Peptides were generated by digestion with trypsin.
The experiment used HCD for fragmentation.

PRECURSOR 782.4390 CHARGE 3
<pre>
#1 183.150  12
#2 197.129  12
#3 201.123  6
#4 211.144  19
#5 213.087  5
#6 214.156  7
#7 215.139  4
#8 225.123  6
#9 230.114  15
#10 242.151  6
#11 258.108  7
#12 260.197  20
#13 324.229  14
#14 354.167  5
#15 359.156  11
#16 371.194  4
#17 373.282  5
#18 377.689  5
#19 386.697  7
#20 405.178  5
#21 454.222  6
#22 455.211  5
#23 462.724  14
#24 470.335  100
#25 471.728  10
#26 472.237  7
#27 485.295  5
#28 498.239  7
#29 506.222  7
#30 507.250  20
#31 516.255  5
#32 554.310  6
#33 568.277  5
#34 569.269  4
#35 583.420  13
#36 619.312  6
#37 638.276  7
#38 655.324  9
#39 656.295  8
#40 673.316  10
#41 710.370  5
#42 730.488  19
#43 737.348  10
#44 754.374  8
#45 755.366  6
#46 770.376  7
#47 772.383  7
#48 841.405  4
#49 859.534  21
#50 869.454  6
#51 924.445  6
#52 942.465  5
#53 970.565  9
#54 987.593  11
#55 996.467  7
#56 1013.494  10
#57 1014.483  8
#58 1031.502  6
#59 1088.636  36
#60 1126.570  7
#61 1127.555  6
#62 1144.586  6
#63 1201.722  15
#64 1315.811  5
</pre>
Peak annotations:
- 260.197: y2
- 373.282: y3
- 470.335: y4
- 583.420: y5
- 730.488: y6
- 859.534: y7
- 987.593: y8
- 1088.636: y9
- 1201.722: y10
- 242.151: b2
- 371.194: b3
- 472.237: b4
- 673.316: b6
- 772.383: b7
- 1031.502: b10
- 1144.586: b11
- 970.565: y8-NH3
- 485.295: y8-H2O 2+
- 225.123: b2-NH3
- 354.167: b3-NH3
- 455.211: b4-NH3
- 568.277: b5-H2O
- 656.295: b6-NH3
- 754.374: b7-H2O
- 755.366: b7-NH3
- 841.405: b8-H2O
- 1013.494: b10-H2O
- 1014.483: b10-NH3
- 1126.570: b11-H2O
- 1127.555: b11-NH3
- 214.156: a2
- 183.150: int. LP-CO
- 197.129: int. IT-H2O
- 211.144: int. LP
- 215.139: int. IT
- 230.114: int. TQ
- 258.108: int. QE
- 324.229: int. LPL
- 359.156: int. TQE
- 405.178: int. QEF
- 506.222: int. TQEF
Match: QLETNSVSTALITQEFLPLLK (99%)
Mods: none | Molecular formula: C106H177N25O34 | Calculated monoisotopic mass: 2344.2890 Da | Share of listed intensity explained: 75% | Order not shown by the fragments: Q1-L2, N5-S6, S8-A10, L20-K21